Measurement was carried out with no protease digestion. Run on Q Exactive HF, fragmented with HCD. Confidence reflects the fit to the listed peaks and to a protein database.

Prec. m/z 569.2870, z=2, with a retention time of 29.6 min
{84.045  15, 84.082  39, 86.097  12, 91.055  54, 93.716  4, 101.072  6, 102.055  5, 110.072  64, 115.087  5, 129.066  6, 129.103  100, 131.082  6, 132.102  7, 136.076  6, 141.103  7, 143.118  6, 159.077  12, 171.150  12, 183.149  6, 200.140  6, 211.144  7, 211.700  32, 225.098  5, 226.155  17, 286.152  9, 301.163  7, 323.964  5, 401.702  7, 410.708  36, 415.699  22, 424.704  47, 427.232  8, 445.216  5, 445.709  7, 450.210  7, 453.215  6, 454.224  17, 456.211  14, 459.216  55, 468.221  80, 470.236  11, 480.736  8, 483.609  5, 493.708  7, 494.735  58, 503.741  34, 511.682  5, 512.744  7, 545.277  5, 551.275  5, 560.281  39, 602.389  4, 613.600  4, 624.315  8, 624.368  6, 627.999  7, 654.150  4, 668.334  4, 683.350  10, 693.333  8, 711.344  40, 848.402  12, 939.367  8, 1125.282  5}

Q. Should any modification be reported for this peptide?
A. No modification to report.

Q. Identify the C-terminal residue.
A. Leucine or isoleucine, symbol L/I.

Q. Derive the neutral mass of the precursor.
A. It is 1136.559 Da, since (m/z − 1.00728) × 2 gives that value.

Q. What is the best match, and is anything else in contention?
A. REPSPGSHSAL (almost certain, 99%)

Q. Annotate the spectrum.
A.
Imm-E-H2O 84.05
Imm-L/I 86.10
Imm-E 102.06
Imm-H 110.07
internal-SA-CO 131.08
y1 132.10
internal-SA 159.08
internal-SH 225.10
b2 286.15
b8-H2O²⁺ 415.70
b8²⁺ 424.70
y4 427.23
b4-NH3 453.22
b9-H2O²⁺ 459.22
b9²⁺ 468.22
b4 470.24
b10-H2O²⁺ 494.74
b10²⁺ 503.74
prec-H2O²⁺ 560.28
b6 624.32
y7 668.33
a7 683.35
b7-H2O 693.33
b7 711.34
b8 848.40

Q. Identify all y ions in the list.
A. y1, y4 and y7.

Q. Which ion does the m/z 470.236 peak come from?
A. mz=470.236; ion=b4; description=the first 4 residues (REPS), charge 1+

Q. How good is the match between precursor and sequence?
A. The error is +1.8 ppm, given a calculated m/z of 569.2860.